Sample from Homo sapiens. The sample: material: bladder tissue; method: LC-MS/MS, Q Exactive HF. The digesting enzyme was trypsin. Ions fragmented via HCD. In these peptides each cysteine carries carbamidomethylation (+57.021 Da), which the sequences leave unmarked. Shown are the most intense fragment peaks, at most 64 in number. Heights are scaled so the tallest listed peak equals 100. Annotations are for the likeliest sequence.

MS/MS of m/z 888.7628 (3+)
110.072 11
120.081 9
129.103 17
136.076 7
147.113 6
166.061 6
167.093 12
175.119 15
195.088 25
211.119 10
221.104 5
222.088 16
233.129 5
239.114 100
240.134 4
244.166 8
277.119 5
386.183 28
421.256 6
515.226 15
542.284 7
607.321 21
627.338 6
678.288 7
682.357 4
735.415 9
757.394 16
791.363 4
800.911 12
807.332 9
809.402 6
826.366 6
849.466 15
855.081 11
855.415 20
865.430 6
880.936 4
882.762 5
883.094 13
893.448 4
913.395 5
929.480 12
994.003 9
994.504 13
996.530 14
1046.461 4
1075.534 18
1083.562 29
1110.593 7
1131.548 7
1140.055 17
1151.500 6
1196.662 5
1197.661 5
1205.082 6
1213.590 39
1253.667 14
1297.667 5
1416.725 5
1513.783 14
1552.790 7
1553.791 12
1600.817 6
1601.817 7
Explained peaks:
mz,ion
239.114,b(2)
1213.590,y(20)^2
1083.562,y(9)
386.183,b(3)
607.321,y(5)
855.415,y(21)^3+i
1075.534,y(18)^2
1140.055,y(19)^2
757.394,y(13)^2
515.226,b(4)
849.466,y(7)
175.119,y(1)
1253.667,y(11)
996.530,y(8)
1513.783,y(13)
883.094,parent-17^3
994.504,y(17)^2+i
800.911,y(14)^2
929.480,y(16)^2
110.072,H immonium
855.081,y(21)^3
211.119,a(2)
735.415,y(6)
807.332,b(6)
120.081,F immonium
994.003,y(17)^2
678.288,b(5)
542.284,y(9)^2
136.076,Y immonium
1601.817,y(14)+i
1131.548,y(19)-17^2
826.366,b(14)-17^2
1151.500,b(9)
421.256,y(3)
627.338,y(11)^2
1600.817,y(14)
1205.082,y(20)-17^2
865.430,y(15)^2
221.104,b(2)-18
882.762,parent-18^3
1416.725,y(12)
277.119,int(FE)
791.363,b(13)^2
1046.461,b(8)-18
Likeliest peptide: THFEYEKESPYGLSFNKGEVFR
Conf.: near certain
Competing matches: none in contention
PTMs: none | Elemental formula: C123H174N30O37 | Precursor mass error: +0.4 ppm | Cleavages seen: 18 of 21 | Source protein: Tight junction protein 1 (TJP1, Q07157) | Neutral mass: 2663.267 Da | Stretches of unproven order: G12-L13, G18-E19, V20-F21